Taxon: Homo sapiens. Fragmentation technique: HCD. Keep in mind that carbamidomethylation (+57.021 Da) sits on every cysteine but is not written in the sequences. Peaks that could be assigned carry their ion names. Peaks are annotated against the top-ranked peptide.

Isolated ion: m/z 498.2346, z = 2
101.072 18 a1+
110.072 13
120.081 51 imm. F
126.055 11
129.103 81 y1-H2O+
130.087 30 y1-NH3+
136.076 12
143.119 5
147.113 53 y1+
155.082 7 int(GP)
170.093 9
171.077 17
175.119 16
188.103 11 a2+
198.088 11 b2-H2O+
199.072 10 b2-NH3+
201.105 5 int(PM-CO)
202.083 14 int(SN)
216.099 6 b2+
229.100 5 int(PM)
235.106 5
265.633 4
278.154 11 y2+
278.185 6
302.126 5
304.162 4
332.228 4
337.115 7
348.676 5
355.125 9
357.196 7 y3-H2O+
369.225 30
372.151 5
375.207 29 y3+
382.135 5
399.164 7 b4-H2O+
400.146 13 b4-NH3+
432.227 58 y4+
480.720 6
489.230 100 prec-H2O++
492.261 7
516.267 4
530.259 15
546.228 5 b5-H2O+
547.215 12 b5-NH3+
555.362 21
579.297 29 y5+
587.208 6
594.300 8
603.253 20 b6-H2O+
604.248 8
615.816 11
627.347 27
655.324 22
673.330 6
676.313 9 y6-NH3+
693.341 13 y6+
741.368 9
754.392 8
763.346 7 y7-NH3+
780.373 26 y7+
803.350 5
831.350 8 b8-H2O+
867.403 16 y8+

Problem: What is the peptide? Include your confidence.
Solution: QSSNFGPMK 99%
Likely also present: GIHTGQFVYCGKK/3 at m/z 498.92, with y3+ 332.228, y4+ 492.261, b6+ 594.300, y5+ 655.324, b7+ 741.368, y6+ 754.392